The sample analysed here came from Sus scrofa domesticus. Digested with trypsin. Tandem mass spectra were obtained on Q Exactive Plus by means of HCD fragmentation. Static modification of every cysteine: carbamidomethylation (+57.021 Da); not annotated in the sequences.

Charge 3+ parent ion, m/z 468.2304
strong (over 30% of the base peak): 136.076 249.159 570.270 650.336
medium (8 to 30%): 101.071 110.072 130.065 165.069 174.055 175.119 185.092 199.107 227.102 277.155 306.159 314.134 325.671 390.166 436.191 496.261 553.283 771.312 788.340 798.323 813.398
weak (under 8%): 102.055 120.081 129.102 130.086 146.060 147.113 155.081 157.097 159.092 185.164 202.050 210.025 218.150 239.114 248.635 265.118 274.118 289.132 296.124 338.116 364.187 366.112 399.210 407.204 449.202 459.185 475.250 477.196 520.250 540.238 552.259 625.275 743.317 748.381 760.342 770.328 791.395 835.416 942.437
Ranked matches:
1. LYSPEYPGPSHR 99%
Modifications: none
Share of listed intensity explained: 61%
Backbone bonds with an ion: 9 of 11
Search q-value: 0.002
Fragment assignments:
m/z 175.12: y1
m/z 399.21: y3
m/z 496.26: y4
m/z 248.64: y4 2+
m/z 553.28: y5
m/z 650.34: y6
m/z 325.67: y6 2+
m/z 813.40: y7
m/z 407.20: y7 2+
m/z 942.44: y8
m/z 520.25: y9 2+
m/z 277.16: b2
m/z 364.19: b3
m/z 249.16: a2
m/z 155.08: internal PG
m/z 157.10: internal SP-CO
m/z 185.09: internal SP
m/z 199.11: internal PE-CO
m/z 227.10: internal PE
m/z 296.12: internal SPE-H2O
m/z 314.13: internal SPE
m/z 390.17: internal PEY
m/z 477.20: internal YSPE
m/z 102.06: imm. E
m/z 110.07: imm. H
m/z 136.08: imm. Y